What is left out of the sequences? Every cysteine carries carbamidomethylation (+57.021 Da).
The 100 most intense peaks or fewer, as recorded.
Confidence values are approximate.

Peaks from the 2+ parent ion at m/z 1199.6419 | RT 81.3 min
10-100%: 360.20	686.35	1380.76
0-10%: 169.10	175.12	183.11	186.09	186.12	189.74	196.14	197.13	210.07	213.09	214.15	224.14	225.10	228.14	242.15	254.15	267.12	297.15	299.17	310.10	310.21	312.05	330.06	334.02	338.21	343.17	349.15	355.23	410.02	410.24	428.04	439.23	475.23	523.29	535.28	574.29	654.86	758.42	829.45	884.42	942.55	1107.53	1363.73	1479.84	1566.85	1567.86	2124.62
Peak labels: 175.12 -> y1, 360.20 -> y3, 475.23 -> y4, 574.29 -> y5, 758.42 -> y7, 829.45 -> y8, 1380.76 -> y13, 1566.85 -> y15, 242.15 -> b2, 355.23 -> b3, 1363.73 -> y13-NH3, 224.14 -> b2-H2O, 338.21 -> b3-NH3, 523.29 -> b5-NH3, 686.35 -> b6-NH3, 214.15 -> a2, 186.09 -> internal AN, 197.13 -> internal VP, 228.14 -> internal NI, 299.17 -> internal LAN, 349.15 -> internal ANY, 439.23 -> internal PNNI, 1567.86 -> y15 iso1
ID: QLLANYESVPNNIIAAIVDANR
Match confidence: 99%
Elemental formula: C105H172N30O34
Error: +1.7 ppm
Explained intensity: 78%
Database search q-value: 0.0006
Observed mass: 2397.269 Da

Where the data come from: Protease: trypsin.